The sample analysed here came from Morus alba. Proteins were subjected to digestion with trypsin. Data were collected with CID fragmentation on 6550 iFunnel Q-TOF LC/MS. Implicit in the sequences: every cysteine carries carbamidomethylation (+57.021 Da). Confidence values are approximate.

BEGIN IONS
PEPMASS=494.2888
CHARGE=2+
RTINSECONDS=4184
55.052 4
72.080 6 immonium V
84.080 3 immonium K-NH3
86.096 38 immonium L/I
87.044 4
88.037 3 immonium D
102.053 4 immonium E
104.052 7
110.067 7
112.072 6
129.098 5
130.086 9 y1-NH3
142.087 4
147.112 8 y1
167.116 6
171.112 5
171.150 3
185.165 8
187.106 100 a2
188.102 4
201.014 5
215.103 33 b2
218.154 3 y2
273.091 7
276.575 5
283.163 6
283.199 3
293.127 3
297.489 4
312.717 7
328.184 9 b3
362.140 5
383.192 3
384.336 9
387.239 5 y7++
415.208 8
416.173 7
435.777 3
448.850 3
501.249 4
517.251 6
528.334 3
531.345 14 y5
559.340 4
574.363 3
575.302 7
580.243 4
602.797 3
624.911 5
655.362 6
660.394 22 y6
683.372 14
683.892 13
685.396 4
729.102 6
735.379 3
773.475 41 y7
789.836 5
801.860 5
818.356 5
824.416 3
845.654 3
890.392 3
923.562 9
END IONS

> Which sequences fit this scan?
DVLESLLAK [highly likely, 95%]

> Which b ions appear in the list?
b2 and b3.

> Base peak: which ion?
The peak at m/z 187.106 is the ion a2, which here means the first 2 residues (DV), charge 1+, minus CO.